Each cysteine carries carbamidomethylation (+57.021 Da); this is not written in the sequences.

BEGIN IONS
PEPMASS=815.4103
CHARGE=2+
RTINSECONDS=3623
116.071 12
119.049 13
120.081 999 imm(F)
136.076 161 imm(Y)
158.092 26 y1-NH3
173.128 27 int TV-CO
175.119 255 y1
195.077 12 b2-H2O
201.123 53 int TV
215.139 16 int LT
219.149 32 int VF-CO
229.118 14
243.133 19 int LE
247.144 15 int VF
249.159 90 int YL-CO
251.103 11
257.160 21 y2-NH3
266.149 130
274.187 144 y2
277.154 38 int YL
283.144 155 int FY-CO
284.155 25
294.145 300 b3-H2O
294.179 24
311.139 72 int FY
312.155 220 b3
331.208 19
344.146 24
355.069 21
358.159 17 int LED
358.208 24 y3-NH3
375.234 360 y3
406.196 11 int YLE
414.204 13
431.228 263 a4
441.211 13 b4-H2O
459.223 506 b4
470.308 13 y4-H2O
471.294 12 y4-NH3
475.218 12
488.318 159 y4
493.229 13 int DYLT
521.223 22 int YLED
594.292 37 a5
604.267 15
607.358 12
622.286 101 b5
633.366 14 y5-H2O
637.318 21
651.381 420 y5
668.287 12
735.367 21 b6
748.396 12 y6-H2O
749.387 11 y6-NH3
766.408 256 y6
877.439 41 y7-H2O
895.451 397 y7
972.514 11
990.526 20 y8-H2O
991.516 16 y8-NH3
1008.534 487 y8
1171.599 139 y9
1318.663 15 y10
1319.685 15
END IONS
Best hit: [Gln->pyro-Glu]-QTVFYLEDYLTVR
Confidence: 0.99
Runners-up: none found
Theoretical neutral mass: 1628.8086 Da | Precursor mass error: -1.6 ppm | Backbone bonds with an ion: 10 of 12 | Protein's organism: Homo sapiens | Observed mass: 1628.806 Da

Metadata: Sample: Homo sapiens. Peptides were produced with trypsin as the protease. Fragmentation was carried out by HCD.